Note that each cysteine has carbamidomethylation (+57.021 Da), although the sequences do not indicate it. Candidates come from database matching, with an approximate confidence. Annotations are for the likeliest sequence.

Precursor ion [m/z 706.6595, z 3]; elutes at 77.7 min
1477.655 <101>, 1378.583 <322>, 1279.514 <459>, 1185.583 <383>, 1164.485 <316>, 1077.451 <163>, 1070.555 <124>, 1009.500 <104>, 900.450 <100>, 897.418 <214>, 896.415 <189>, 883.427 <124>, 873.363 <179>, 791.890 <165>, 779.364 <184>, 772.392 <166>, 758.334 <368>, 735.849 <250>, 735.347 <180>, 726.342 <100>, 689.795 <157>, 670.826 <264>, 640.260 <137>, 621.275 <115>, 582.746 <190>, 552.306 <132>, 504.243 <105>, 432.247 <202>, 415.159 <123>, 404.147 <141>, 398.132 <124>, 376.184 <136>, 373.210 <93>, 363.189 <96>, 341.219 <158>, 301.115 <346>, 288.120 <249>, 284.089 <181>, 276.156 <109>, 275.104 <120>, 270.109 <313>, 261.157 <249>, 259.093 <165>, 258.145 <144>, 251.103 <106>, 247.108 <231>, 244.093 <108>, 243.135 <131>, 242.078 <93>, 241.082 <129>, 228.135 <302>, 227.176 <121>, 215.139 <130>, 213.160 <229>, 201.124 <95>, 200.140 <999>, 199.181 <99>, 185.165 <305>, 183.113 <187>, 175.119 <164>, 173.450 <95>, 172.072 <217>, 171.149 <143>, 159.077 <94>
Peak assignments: 276.156 -> y2 +EK, 363.189 -> y3 +S, 621.275 -> y5 +EE, 758.334 -> y6 +H, 873.363 -> y7 +D, 1077.451 -> y9 +GF, 1164.485 -> y10 +S, 582.746 -> y10++, 1279.514 -> y11 +D, 640.260 -> y11++, 1378.583 -> y12 +V, 689.795 -> y12++, 1477.655 -> y13 +V, 172.072 -> b2 +NG, 301.115 -> b3 +E, 415.159 -> b4 +N, 258.145 -> y2-H2O, 284.089 -> b3-NH3, 398.132 -> b4-NH3, 341.219 -> NIL internal
What it could be:
#1 NGENILVVDSGFDHEESEK - 99%
Modifications: none
Calculated mass: 2116.9549 Da
Cleavages seen: 13 of 18
Organism: Fusobacterium nucleatum
Order not fixed by the main ion series: N1-G2, G11-F12, E18-K19

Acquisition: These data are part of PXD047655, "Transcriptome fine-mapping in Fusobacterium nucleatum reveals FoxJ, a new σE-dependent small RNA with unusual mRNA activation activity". The origin of the sample is Fusobacterium nucleatum subsp. nucleatum ATCC 23726. Digestion: trypsin. Precursors were fragmented using HCD; instrument: Orbitrap Fusion.